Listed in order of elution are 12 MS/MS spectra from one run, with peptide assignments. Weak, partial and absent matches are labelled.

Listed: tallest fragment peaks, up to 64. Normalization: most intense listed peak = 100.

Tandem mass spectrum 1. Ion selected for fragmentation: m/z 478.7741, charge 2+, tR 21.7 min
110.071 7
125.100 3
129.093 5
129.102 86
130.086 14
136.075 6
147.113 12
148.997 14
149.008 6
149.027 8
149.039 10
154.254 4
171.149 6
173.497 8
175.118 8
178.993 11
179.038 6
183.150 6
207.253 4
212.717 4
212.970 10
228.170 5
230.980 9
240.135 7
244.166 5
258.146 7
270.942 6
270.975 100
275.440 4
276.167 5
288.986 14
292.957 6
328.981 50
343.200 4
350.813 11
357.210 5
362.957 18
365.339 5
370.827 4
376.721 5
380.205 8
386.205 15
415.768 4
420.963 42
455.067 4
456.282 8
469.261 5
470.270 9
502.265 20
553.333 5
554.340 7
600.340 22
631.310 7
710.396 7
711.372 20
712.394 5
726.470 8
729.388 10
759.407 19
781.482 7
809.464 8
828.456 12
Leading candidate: KVEPVT(+27.99)QK
Certainty: 90%
Also possible: nothing close
Precursor mass error: -0.2 ppm | Cleavages seen: 5 of 7 | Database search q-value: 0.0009 | Observed mass: 955.534 Da | Order taken from the database: P4-V5, T6-Q7
Fragment ions:
y(1)	147.113
y(5)	600.340
y(6)	729.388
y(7)	828.456
b(2)	228.170
b(3)	357.210
b(5)	553.333
y(1)-18	129.102
y(1)-17	130.086
y(2)-17	258.146
y(3)-18	386.205
y(6)-18	711.372
precursor-17^2	470.270

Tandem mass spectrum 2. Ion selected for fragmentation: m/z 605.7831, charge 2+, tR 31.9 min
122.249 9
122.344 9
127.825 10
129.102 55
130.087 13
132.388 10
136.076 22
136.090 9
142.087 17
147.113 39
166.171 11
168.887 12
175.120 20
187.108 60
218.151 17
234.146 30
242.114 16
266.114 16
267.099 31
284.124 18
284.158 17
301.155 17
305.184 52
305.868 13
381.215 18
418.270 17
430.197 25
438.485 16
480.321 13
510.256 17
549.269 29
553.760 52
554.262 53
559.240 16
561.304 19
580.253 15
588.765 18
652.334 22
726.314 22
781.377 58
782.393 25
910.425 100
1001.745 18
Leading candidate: NK(+58.01)EEAAEYAK
Certainty: 75%
Also possible: nothing close
Observed mass: 1209.552 Da
Fragment ions:
y(1)	147.113
y(2)	218.151
y(3)	381.215
y(4)	510.256
y(6)	652.334
y(7)	781.377
y(8)	910.425
b(2)	301.155
b(3)	430.197
b(4)	559.240
y(1)-18	129.102
y(1)-17	130.087
b(2)-17	284.124
Y immonium	136.076

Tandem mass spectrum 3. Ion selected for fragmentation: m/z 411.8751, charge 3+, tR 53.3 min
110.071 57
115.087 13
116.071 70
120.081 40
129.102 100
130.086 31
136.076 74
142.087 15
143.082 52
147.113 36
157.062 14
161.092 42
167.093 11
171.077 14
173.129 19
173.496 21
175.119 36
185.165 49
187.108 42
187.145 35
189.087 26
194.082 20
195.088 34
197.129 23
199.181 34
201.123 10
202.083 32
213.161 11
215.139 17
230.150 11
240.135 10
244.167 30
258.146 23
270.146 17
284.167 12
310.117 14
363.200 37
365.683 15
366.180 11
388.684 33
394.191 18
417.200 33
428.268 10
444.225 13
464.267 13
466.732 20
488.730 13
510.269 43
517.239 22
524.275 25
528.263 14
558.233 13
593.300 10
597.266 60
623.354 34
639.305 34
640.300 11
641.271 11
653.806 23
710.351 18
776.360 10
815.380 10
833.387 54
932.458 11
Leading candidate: STLVGHDTFT(+27.99)K
Certainty: 45%
Also possible: STLVGHDT(+27.99)FTK (45%)
Observed mass: 1232.603 Da
Fragment ions (first sequence):
y(1)	147.113
y(4)	524.275
y(5)	639.305
y(6)	776.360
y(6)^2	388.684
y(7)	833.387
y(7)^2	417.200
y(8)	932.458
y(8)^2	466.732
b(2)	189.087
b(7)	710.351
y(1)-18	129.102
y(1)-17	130.086
y(2)-18	258.146
y(7)-18	815.380
b(2)-18	171.077
b(3)-18	284.167
a(2)	161.092
int(GHD)	310.117
H immonium	110.071
F immonium	120.081

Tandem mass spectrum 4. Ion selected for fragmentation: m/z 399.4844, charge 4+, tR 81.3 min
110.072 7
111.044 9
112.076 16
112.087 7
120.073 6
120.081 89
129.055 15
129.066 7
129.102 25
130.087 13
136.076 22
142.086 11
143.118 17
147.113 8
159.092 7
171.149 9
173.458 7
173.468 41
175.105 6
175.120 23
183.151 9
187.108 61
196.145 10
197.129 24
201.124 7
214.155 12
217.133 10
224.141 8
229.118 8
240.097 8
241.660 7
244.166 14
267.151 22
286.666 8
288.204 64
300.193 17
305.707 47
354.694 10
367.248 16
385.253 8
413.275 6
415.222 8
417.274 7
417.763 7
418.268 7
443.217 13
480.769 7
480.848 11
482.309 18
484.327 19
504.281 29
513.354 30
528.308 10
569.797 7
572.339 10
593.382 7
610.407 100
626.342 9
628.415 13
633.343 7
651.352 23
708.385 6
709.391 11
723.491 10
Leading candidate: LK(+58.01)LDSEQLPLRPK
Certainty: 75%
Also possible: nothing close
Observed mass: 1593.908 Da
Fragment ions:
y(1)	147.113
y(2)	244.166
y(4)	513.354
y(5)	610.407
y(5)^2	305.707
y(6)	723.491
b(2)	300.193
b(3)	413.275
b(4)	528.308
y(1)-18	129.102
y(1)-17	130.087
y(5)-17	593.382
y(7)-17^2	417.763
b(2)-17^2	142.086
int(PLR)	367.248
int(K(+58.01)LD)	415.222
R-17 immonium	112.087
y(7)-17^2 isotope	418.268

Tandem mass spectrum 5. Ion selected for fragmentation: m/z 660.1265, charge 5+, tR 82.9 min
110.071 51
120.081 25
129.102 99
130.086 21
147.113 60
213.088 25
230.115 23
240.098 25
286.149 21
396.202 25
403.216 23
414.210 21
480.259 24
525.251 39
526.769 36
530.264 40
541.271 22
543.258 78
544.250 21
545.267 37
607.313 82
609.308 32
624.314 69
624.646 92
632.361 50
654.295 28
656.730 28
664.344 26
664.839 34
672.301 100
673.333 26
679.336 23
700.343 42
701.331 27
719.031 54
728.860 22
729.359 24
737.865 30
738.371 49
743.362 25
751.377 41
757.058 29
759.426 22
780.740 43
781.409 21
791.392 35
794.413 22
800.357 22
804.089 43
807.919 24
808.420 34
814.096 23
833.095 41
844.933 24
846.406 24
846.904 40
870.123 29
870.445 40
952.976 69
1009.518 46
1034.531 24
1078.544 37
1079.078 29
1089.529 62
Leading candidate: unidentified
Observed mass: 3295.596 Da

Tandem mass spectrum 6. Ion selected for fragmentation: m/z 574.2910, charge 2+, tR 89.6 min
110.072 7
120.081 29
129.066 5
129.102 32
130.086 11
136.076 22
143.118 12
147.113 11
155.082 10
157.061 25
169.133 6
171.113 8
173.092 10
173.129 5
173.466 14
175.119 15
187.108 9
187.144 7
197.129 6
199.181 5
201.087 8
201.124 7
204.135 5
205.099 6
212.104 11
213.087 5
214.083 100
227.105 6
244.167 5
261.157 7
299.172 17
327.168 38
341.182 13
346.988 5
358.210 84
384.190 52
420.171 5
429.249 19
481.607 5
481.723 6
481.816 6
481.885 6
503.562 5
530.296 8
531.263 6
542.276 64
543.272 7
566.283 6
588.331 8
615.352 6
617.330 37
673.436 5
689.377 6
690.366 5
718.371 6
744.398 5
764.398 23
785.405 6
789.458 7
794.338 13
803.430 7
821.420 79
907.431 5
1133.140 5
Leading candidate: (+27.99)-GAGLGFSTAPNK
Certainty: 90%
Also possible: nothing close
Precursor mass error: +0.4 ppm | Cleavages seen: 10 of 11 | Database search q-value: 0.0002 | Observed mass: 1146.567 Da | Order taken from the database: G1-A2
Fragment ions:
y(1)	147.113
y(2)	261.157
y(3)	358.210
y(4)	429.249
y(5)	530.296
y(6)	617.330
y(7)	764.398
y(8)	821.420
b(2)	157.061
b(3)	214.083
b(4)	327.168
b(5)	384.190
b(6)	531.263
y(1)-18	129.102
y(1)-17	130.086
y(3)-17	341.182
a(2)	129.066
a(4)	299.172
int(GL-28)	143.118
int(TA-18)	155.082
int(GL)	171.113
int(TA)	173.092
int(GF)	205.099
int(PN)	212.104
F immonium	120.081

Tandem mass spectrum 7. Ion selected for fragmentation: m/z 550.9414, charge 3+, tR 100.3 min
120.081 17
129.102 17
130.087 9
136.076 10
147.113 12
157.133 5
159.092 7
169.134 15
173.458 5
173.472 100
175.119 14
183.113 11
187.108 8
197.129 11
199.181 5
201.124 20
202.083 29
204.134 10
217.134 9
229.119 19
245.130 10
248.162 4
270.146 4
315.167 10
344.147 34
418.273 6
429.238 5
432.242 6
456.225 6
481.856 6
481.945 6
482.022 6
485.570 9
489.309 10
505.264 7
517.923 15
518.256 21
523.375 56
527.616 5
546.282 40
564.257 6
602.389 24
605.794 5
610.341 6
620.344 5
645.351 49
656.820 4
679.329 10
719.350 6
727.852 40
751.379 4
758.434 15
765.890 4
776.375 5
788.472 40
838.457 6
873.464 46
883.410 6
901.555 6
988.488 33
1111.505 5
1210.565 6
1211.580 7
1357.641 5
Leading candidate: VPPFVDLNVNSNEGK and a sodium ion in place of a proton (+21.982 Da), position not fixed by the fragments
Certainty: 90%
Also possible: nothing close
Observed mass: 1649.802 Da
Fragment ions:
y(1)	147.113
y(2)	204.134
y(10)	1111.505
y(11)	1210.565
y(11)^2	605.794
y(12)	1357.641
y(12)^2	679.329
y(13)^2	727.852
y(13)^3	485.570
y(14)^2	776.375
y(14)^3	517.923
b(2)	197.129
y(1)-18	129.102
y(1)-17	130.087
y(2)-17	187.108
y(3)-18	315.167
a(2)	169.134
F immonium	120.081
y(14)^3 isotope	518.256

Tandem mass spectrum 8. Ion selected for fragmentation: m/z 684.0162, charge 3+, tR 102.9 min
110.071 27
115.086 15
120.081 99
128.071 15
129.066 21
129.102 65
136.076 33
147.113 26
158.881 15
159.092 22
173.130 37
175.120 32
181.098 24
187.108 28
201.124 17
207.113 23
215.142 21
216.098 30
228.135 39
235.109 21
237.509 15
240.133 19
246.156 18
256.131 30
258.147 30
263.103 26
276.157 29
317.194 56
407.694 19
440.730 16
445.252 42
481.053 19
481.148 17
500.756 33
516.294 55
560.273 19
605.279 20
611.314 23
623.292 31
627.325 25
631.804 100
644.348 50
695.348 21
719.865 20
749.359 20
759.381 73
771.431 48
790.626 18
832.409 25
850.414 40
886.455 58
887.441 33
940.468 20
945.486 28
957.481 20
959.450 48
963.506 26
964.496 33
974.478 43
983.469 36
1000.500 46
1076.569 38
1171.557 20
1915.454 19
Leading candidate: (+27.99)-VQEQVHTLLSQDQAQAAR
Certainty: 75%
Also possible: nothing close
Observed mass: 2049.027 Da
Fragment ions:
y(1)	175.120
y(2)	246.156
y(3)	317.194
y(4)	445.252
y(5)	516.294
y(6)	644.348
y(7)	759.381
y(8)	887.441
y(9)	974.478
y(13)^2	719.865
b(1)	128.071
b(2)	256.131
b(6)	749.359
b(7)	850.414
b(8)	963.506
b(9)	1076.569
y(6)-17	627.325
b(7)-18	832.409
b(8)-18	945.486
b(12)-17^2	695.348
a(2)	228.135
H immonium	110.071

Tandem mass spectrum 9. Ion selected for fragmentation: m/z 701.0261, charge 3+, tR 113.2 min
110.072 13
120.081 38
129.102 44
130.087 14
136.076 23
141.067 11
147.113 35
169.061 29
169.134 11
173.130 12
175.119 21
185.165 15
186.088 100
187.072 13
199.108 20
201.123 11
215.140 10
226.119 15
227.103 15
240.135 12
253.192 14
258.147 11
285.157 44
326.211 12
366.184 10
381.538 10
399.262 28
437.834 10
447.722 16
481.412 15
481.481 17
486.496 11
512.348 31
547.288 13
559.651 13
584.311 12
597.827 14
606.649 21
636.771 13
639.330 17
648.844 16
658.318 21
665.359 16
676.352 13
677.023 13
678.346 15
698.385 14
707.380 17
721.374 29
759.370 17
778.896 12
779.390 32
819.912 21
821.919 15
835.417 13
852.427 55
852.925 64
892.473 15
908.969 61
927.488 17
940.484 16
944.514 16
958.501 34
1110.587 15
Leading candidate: GQVLFDK(+58.01)VC(+58.01)EHLNLLEK
Certainty: 35%
Also possible: nothing close
Observed mass: 2100.056 Da
Fragment ions:
y(1)	147.113
y(11)^2	721.374
y(12)^2	778.896
y(13)^2	852.427
y(14)^2	908.969
y(15)^2	958.501
b(2)	186.088
b(3)	285.157
y(1)-18	129.102
y(1)-17	130.087
y(2)-18	258.147
b(2)-17	169.061
b(8)-18	927.488
H immonium	110.072
F immonium	120.081
y(13)^2 isotope	852.925

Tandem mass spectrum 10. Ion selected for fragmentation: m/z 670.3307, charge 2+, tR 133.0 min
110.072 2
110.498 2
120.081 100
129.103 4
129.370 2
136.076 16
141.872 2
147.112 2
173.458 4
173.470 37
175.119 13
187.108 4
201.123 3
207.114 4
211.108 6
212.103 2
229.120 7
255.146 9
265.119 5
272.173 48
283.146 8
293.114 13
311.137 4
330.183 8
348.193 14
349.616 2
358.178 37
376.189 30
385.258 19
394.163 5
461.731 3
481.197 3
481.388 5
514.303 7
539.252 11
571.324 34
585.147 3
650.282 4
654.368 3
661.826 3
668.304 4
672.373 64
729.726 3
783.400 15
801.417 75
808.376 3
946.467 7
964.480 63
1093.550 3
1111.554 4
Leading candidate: (+27.99)-LSFYETGEIPR
Certainty: 85%
Also possible: LS(+27.99)FYETGEIPR (5%)
Precursor mass error: +0.9 ppm | Cleavages seen: 9 of 10 | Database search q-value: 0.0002 | Observed mass: 1338.647 Da | Order taken from the database: L1-S2
Fragment ions (first sequence):
y(1)	175.119
y(2)	272.173
y(3)	385.258
y(4)	514.303
y(5)	571.324
y(6)	672.373
y(7)	801.417
y(8)	964.480
y(9)	1111.554
b(2)	229.120
b(3)	376.189
b(4)	539.252
b(5)	668.304
y(2)-17	255.146
y(6)-18	654.368
y(7)-18	783.400
y(8)-18	946.467
y(9)-18	1093.550
b(2)-18	211.108
b(3)-18	358.178
b(5)-18	650.282
a(2)	201.123
a(3)	348.193
precursor-17^2	661.826
int(YE-28)	265.119
int(YE)	293.114
int(YET)	394.163
F immonium	120.081
Y immonium	136.076

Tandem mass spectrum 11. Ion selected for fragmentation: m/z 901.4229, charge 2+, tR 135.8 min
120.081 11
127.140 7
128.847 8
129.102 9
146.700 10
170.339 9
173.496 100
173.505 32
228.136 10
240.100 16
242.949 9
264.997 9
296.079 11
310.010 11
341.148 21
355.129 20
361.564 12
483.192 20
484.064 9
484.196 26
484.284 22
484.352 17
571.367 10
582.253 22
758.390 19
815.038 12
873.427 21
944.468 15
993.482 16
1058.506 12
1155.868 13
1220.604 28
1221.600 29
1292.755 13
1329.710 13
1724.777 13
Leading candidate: (+27.99)-NPDQVYLADYGLSYR
Certainty: 40%
Also possible: nothing close
Observed mass: 1800.831 Da
Fragment ions:
y(6)	758.390
y(7)	873.427
y(8)	944.468
y(10)	1220.604
b(2)	240.100
b(3)	355.129
b(4)	483.192
b(5)	582.253
int(PDQ)	341.148
y(10) isotope	1221.600

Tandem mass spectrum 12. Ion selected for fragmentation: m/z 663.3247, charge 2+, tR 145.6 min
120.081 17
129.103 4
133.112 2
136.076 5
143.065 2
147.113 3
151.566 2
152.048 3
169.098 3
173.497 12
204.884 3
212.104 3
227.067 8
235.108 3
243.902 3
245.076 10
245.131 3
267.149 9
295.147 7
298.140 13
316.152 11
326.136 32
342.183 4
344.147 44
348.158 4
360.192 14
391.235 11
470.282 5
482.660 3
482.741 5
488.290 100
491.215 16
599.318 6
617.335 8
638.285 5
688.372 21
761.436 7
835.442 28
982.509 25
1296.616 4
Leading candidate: (+27.99)-ESVFFAEPPFK
Certainty: 85%
Also possible: nothing close
Precursor mass error: +0.7 ppm | Cleavages seen: 8 of 10 | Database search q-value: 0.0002 | Observed mass: 1324.635 Da | Order taken from the database: E1-S2, P9-F10
Fragment ions:
y(1)	147.113
y(3)	391.235
y(4)	488.290
y(5)	617.335
y(6)	688.372
y(7)	835.442
y(8)	982.509
b(2)	245.076
b(3)	344.147
b(4)	491.215
b(5)	638.285
y(1)-18	129.103
y(4)-18	470.282
y(5)-18	599.318
b(2)-18	227.067
b(3)-18	326.136
a(3)	316.152
int(PF)	245.131
int(FF-28)	267.149
int(FF)	295.147
int(AEP)	298.140
int(PPF)	342.183
int(FAE)	348.158
F immonium	120.081

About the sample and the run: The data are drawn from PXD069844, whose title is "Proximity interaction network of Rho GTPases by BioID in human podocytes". The sample under study is from Homo sapiens. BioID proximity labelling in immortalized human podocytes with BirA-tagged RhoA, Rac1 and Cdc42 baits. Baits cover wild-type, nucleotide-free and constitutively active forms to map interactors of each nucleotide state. Experimental condition: material: immortalized podocytes, streptavidin pulldown; treatment: BioID bait Cdc42; genotype: wild type. The sample was digested using trypsin. MS instrument: Orbitrap Fusion.